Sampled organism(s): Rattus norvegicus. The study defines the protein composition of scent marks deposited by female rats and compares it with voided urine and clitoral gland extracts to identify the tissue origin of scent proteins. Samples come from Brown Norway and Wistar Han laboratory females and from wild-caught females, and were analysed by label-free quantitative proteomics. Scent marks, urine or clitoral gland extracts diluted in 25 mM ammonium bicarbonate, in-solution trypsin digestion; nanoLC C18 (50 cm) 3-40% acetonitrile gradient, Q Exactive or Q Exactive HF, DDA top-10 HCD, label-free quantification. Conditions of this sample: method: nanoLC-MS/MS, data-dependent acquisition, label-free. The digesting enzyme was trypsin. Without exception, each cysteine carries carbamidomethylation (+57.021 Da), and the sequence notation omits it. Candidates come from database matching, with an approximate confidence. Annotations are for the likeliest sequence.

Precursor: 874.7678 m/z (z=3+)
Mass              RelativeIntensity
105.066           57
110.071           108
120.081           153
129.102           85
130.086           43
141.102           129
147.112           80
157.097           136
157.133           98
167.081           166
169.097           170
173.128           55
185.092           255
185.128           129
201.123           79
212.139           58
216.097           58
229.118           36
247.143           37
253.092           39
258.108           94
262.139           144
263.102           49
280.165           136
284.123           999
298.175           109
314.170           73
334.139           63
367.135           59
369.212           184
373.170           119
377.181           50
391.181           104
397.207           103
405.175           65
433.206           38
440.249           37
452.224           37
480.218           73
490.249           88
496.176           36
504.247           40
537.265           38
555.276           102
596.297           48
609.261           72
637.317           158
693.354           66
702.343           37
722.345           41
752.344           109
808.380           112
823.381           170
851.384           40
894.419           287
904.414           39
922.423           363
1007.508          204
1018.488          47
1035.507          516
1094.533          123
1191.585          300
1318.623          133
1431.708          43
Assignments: immonium H 110.071 | immonium F 120.081 | y1-H2O 129.102 | y1-NH3 130.086 | internal PA-CO 141.102 | y1 147.112 | internal PS-CO 157.097 | a2 157.133 | internal PS-H2O 167.081 | internal PA 169.097 | internal SI-CO 173.128 | internal PS 185.092 | b2 185.128 | internal SI 201.123 | internal DL 229.118 | internal FV 247.143 | internal HD 253.092 | internal AAD 258.108 | y2 262.139 | internal DF 263.102 | internal LPS-H2O 280.165 | internal PAD 284.123 | internal LPS 298.175 | b3 314.170 | internal ADF 334.139 | internal HDN 367.135 | internal PSIA 369.212 | y3-H2O 373.170 | y3 391.181 | internal IPAD 397.207 | internal AADF 405.175 | internal ADFV 433.206 | internal PSIAA 440.249 | internal HDNI 480.218 | y4 490.249 | internal EHDN 496.176 | internal PSIAAD 555.276 | y11 2+ 596.297 | y5 637.317 | b6 693.354 | y6 752.344 | b7 808.380 | y7 823.381 | y8 894.419 | b8-H2O 904.414 | b8 922.423 | y9 1007.508 | b9-NH3 1018.488 | b9 1035.507 | y10 1094.533 | y11 1191.585 | b12 1318.623 | b13 1431.708
Sequences that fit:
1. LAEIEHDNIPADLPSIAADFVEDK	99%
Modifications: none; Calculated monoisotopic mass: 2621.2861 Da; Error: -1.7 ppm; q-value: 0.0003; Cleavage: one end was not made by the enzyme; Order not shown by the fragments: L1-A2, I4-H6, P10-D12